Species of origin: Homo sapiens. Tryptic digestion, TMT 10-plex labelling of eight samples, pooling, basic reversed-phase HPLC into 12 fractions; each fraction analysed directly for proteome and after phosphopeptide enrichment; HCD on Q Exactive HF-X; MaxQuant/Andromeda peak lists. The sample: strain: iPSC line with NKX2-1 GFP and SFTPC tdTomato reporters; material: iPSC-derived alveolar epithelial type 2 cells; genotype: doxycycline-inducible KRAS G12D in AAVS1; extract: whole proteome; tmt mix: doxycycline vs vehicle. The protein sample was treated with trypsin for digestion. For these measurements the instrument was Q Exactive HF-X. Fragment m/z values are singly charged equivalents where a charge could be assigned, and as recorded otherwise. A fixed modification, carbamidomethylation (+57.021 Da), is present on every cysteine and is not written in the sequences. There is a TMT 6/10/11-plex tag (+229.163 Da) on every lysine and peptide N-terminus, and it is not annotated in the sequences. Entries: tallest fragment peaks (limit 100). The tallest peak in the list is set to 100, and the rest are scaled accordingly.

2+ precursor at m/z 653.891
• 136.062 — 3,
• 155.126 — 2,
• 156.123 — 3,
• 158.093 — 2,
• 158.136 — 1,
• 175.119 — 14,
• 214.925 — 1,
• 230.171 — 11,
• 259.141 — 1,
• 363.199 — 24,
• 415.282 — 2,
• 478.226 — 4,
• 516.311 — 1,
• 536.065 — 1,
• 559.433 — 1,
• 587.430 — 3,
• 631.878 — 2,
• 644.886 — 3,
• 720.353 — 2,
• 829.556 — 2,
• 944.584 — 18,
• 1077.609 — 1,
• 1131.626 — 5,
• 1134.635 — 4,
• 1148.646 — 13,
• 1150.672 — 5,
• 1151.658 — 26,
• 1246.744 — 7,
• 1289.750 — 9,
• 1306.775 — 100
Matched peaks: 175.119 y1+ +R; 363.199 y3+ +ST; 478.226 y4+ +D; 720.353 y6+ +LE; 587.430 b1+ +K; 829.556 b3+ +LE; 944.584 b4+ +D; 516.311 b5++ +S; 158.093 y1-NH3+; 259.141 y2-NH3+; 559.433 a1+; 644.886 precursor-H2O++; 1306.775 precursor+; 230.171 tag ion
Assignment: KLEDSTR
Posterior probability: 99%
Modified residues: only the fixed ones
Formula: C50[13C]8H101N13[15N]2O18
Backbone bonds with an ion: 5 of 6
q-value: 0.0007
Protein: Desmoplakin (DSP, P15924)
Observed mass: 1305.767 Da
Order not fixed by the main ion series: L2-E3